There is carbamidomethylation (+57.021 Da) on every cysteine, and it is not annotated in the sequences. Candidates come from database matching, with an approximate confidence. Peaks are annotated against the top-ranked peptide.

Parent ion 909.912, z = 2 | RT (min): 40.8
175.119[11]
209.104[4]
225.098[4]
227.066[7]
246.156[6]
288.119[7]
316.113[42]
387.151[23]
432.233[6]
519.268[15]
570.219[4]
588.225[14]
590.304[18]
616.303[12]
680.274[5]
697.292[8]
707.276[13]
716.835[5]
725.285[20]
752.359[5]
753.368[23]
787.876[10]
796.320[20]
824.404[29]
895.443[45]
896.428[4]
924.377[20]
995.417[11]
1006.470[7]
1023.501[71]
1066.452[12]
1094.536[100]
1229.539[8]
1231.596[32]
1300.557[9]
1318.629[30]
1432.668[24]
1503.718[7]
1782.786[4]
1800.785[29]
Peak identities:
175.12 y1+
246.16 y2+
432.23 y3+
519.27 y4+
590.30 y5+
753.37 y6+
824.40 y7+
895.44 y8+
1023.50 y9+
1094.54 y10+
1231.60 y11+
616.30 y11++
1318.63 y12+
1432.67 y13+
716.84 y13++
1503.72 y14+
752.36 y14++
787.88 y15++
316.11 b3+
387.15 b4+
588.23 b6+
725.29 b7+
796.32 b8+
924.38 b9+
995.42 b10+
1066.45 b11+
1300.56 b13+
1006.47 y9-NH3+
227.07 b2-H2O+
570.22 b6-H2O+
707.28 b7-H2O+
288.12 a3+
697.29 a7+
209.10 HA internal
225.10 SH internal
Proposed sequence: [Acetyl]-SDAANSHAQAAYASWAR
Certainty: 0.99
Alternatives: none in contention
Mods: acetylation on the N-terminus; Elemental formula: C77H111N25O27; Intensity explained: 93%; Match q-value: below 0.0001; Protein: Phenylalanine ammonia-lyase (SMACR_05651, A0A8S8ZFE3); Protein positions: 2-18; Protein's organism: Sordaria macrospora; Observed mass: 1817.809 Da; Order not fixed by the main ion series: S1-D2

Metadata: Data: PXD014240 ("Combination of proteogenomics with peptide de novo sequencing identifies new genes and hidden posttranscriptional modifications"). Organism: Sordaria macrospora. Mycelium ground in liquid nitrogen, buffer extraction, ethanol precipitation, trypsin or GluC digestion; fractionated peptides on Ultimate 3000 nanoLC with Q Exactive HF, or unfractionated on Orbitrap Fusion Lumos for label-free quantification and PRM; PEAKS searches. The sample: strain: R19027 (wild type); genotype: wild type; genome: PRJNA391581; material: mycelium; time: 7 days; medium: BMM liquid medium; method: trypsin digestion, pH 8. The protease here was trypsin.